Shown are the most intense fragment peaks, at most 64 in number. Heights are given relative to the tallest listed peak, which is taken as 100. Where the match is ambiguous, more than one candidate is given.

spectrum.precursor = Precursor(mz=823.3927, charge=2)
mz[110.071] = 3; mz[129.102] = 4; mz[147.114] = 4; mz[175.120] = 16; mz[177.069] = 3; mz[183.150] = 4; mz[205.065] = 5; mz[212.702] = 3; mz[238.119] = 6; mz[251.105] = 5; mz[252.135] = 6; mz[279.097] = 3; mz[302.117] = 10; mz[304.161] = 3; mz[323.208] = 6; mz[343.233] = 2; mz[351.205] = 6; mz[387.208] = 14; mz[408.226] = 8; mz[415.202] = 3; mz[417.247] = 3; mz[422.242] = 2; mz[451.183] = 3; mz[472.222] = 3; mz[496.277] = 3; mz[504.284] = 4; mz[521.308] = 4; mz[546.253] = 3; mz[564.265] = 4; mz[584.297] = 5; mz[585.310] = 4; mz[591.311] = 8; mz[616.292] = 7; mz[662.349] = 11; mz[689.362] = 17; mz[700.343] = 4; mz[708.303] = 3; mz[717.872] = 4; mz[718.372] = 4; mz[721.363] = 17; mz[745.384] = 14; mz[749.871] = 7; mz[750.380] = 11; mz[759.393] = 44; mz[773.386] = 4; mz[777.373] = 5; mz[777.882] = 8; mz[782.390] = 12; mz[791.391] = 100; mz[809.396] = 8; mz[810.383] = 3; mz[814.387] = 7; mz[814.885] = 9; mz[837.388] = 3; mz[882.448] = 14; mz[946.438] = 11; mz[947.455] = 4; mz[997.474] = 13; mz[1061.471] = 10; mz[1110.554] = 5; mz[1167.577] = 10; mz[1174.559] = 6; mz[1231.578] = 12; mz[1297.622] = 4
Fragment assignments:
175.120  y1 +R
304.161  y2 +E
417.247  y3 +I
504.284  y4 +S
591.311  y5 +S
662.349  y6 +A
809.396  y7 +M[+15.9949]
946.438  y8 +H
1061.471  y9 +D
1174.559  y10 +L
1231.578  y11 +G
616.292  y11^2+
721.363  y13^2+ +PL
749.871  y14^2+ +G
205.065  b2 +M[+15.9949]G
302.117  b3 +P
415.202  b4 +L
472.222  b5 +G
585.310  b6 +L
700.343  b7 +D
837.388  b8 +H
745.384  y7-64
882.448  y8-64
997.474  y9-64
1110.554  y10-64
1167.577  y11-64
584.297  y11-64^2+
689.362  y13-64^2+
717.872  y14-64^2+
238.119  b3-64
351.205  b4-64
408.226  b5-64
521.308  b6-64
177.069  a2
387.208  a4
791.391  precursor-64^2+
814.387  precursor-18^2+
814.885  precursor-17^2+
496.277  internal PLGLD
110.071  immonium H
718.372  y14-64^2+ isotope
Ranking:
1) M[+15.9949]GPLGLDHM[+15.9949]ASSIER | 99%
Chemical formula: C67H112N20O24S2; Calculated mass: 1644.7600 Da; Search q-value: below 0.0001; Protein match: Heterogeneous nuclear ribonucleoprotein M (HNRNPM, P52272); Residues: 457-471; Protein's organism: Homo sapiens; Order taken from the database: none

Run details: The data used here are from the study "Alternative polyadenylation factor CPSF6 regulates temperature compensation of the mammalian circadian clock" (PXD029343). Species: Homo sapiens. Conditions of this sample: strain: U-2 OS; material: cells. Digestion of the proteins employed trypsin. Measured on Q Exactive HF (HCD).